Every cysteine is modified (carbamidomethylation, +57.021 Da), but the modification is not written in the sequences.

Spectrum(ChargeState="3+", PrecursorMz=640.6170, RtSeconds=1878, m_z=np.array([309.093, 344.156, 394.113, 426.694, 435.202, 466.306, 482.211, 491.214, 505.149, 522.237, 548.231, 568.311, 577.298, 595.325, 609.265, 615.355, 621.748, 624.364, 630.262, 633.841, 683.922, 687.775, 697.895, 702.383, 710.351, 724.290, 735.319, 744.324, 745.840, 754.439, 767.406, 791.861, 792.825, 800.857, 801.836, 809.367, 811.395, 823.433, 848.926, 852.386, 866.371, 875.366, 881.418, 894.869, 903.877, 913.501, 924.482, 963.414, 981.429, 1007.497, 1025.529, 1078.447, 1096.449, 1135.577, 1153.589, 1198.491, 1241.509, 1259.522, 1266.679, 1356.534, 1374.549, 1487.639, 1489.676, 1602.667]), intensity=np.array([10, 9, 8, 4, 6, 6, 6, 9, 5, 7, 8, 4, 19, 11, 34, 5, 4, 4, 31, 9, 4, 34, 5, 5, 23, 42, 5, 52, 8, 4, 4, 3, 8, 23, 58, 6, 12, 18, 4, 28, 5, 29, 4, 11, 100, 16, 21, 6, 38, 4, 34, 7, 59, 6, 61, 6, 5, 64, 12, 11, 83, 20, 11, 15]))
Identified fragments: 426.694 (y(7)^2) | 435.202 (y(3)) | 482.211 (y(8)-18^2) | 491.214 (y(8)^2) | 522.237 (y(4)) | 609.265 (y(5)) | 621.748 (y(10)-17^2) | 630.262 (y(10)^2) | 687.775 (y(11)^2) | 724.290 (y(6)) | 735.319 (y(12)-18^2) | 744.324 (y(12)^2) | 792.825 (y(13)-18^2) | 801.836 (y(13)^2) | 852.386 (y(7)) | 866.371 (y(14)-18^2) | 875.366 (y(14)^2) | 894.869 (y(15)-18^2) | 903.877 (y(15)^2) | 963.414 (y(8)-18) | 981.429 (y(8)) | 1078.447 (y(9)-18) | 1096.449 (y(9)) | 1241.509 (y(10)-18) | 1259.522 (y(10)) | 1356.534 (y(11)-18) | 1374.549 (y(11)) | 1487.639 (y(12)) | 1602.667 (y(13))
Top candidate: IGFDLDYDEKDSSYN(-nh3)R, 70%
Neutral mass: 1918.829 Da

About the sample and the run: Species of origin: Arabidopsis thaliana. The sample: material: rosette leaf, StrepTactin affinity eluate. Digestion protease: trypsin. What were the spectra measured on? Q Exactive.